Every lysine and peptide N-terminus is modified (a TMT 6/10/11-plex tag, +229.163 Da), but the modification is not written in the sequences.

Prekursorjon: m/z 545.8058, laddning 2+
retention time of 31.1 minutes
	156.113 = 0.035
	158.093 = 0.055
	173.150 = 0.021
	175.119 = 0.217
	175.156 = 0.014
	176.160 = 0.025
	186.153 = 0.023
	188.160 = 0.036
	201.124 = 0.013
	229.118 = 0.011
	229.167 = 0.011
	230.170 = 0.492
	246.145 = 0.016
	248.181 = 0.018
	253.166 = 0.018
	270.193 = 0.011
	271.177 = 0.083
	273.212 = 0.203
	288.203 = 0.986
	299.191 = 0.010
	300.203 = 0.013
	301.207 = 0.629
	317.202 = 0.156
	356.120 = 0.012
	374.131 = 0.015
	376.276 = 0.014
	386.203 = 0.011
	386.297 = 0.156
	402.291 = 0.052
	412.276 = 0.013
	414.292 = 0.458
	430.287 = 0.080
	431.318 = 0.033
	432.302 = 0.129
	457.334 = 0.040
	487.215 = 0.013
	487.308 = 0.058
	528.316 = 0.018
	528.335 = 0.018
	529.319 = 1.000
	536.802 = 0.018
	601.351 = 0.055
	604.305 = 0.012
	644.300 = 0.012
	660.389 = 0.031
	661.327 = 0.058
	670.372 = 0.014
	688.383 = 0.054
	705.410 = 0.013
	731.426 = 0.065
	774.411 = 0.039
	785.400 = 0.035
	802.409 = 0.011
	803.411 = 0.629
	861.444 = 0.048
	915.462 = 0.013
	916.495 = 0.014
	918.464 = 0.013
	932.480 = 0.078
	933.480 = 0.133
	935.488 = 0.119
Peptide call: SIGGGSDLR
Match probability: 99%
Alternatives: nothing close
Modifications: only the fixed ones | Molecular formula: C42[13C]4H80N13[15N]O16 | Precursor mass error: -1.0 ppm | Backbone bonds with an ion: 7 of 8 | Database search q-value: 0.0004 | Precursor neutral mass: 1089.597 Da | Order not shown by the fragments: none
Identified fragments: {"y2": 288.203, "b7": 803.411, "cleaved tag": 230.170, "y1": 175.119, "b1": 317.202, "y2-17": 271.177, "b2": 430.287, "y7": 661.327, "b3": 487.308, "b5": 601.351, "y1-17": 158.093, "b6": 688.383, "a2": 402.291, "y8": 774.411, "b7-18": 785.400, "a6": 660.389, "prec-18^2+": 536.802, "b6-18": 670.372, "b8": 916.495, "b2-18": 412.276, "y6": 604.305, "y7-17": 644.300, "y3-17": 386.203, "y2-18": 270.193}

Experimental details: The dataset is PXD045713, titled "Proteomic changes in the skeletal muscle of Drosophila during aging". The sample originates from Drosophila melanogaster. The sample: run type: fraction series; strain: w1118; material: thorax (skeletal muscle), male; mixed conditions: age 1 week and 8 weeks; fraction: 12. Protein digestion was performed with trypsin. These are HCD spectra acquired on Orbitrap Fusion.